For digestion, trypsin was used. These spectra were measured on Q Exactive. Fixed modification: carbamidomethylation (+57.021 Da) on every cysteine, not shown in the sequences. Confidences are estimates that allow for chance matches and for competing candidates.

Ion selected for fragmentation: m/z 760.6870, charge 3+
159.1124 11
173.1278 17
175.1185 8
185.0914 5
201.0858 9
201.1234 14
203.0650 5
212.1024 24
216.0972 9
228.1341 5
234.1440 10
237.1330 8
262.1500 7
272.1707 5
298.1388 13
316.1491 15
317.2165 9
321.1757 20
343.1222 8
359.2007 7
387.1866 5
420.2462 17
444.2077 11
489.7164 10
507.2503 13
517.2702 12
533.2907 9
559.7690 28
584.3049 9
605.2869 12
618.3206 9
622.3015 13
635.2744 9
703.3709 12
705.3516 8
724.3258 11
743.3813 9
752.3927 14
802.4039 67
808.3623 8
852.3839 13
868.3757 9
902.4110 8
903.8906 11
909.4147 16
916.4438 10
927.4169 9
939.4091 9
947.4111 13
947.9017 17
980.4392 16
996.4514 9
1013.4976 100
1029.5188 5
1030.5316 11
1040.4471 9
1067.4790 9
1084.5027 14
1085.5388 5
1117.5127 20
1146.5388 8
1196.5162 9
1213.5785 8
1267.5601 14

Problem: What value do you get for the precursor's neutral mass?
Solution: The calculation (m/z − 1.00728) × 3 returns 2279.039 Da.

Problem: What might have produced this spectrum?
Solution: EHASIDAQSGAEAPNPSTSASPR, probability 99%

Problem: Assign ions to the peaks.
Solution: 1013.4976 y10; 802.4039 y8; 212.1024 int. PN; 1267.5601 b13; 298.1388 int. EAP; 852.3839 b8; 507.2503 y10 2+; 517.2702 y5; 444.2077 int. PSTSA; 724.3258 b7; 916.4438 y9; 489.7164 b10-H2O 2+; 201.0858 int. AE; 618.3206 y6; 1067.4790 b11; 216.0972 int. QS; 635.2744 b6-H2O; 939.4091 b9; 1196.5162 b12; 705.3516 y7; 1213.5785 y12; 175.1185 y1; 359.2007 y3; 272.1707 y2; 185.0914 int. PS
Likely interfering peptide: LSDASAMDEDKHATADSDVSSK, 3+, precursor 760.66. Ions: 201.1234 b2; 234.1440 y2; 316.1491 b3; 321.1757 y3; 387.1866 b4; 420.2462 y4; 622.3015 y6; 808.3623 y8; 909.4147 y9; 1117.5127 y11